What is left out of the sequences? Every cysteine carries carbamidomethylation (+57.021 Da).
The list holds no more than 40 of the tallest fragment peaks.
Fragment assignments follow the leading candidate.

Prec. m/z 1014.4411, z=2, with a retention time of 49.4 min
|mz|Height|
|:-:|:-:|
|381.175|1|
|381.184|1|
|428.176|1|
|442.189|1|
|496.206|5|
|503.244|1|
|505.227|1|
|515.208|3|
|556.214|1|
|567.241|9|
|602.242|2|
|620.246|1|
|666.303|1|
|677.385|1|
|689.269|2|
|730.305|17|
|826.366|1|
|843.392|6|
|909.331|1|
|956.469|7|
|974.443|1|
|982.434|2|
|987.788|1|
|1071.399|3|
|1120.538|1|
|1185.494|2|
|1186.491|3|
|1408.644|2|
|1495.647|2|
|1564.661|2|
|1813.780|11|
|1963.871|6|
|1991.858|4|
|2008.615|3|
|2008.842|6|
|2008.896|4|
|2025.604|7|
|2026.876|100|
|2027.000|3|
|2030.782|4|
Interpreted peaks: 381.184 (y3 +SM(ox)K), 496.206 (y4 +D), 567.241 (y5 +A), 730.305 (y6 +Y), 843.392 (y7 +I), 956.469 (y8 +L), 1408.644 (y12), 1495.647 (y13 +S), 1813.780 (y17), 620.246 (b7), 909.331 (b10 +SSD), 1185.494 (b12 +YL), 503.244 (y5-CH4SO), 666.303 (y6-CH4SO), 826.366 (y7-NH3), 1564.661 (y14-H2O), 428.176 (b5-H2O), 515.208 (b6-H2O), 602.242 (b7-H2O), 689.269 (b8-H2O), 982.434 (precursor-CH4SO²⁺), 1186.491 (b12 iso1)
Likeliest peptide: VDSGSSSSSDYLIYADSM(ox)K (99%)
Modifications: oxidation on M18
Formula: C84H130N20O36S
Precursor mass error: -0.0 ppm
Share of listed intensity explained: 36%
Bond coverage: 10 of 18
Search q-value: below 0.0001
Protein: Immunoglobulin heavy variable 2-2 (A0A8C1TVP9)

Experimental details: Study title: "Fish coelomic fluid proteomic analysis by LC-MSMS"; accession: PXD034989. Proteolytic enzyme: trypsin. The instrument was timsTOF Pro.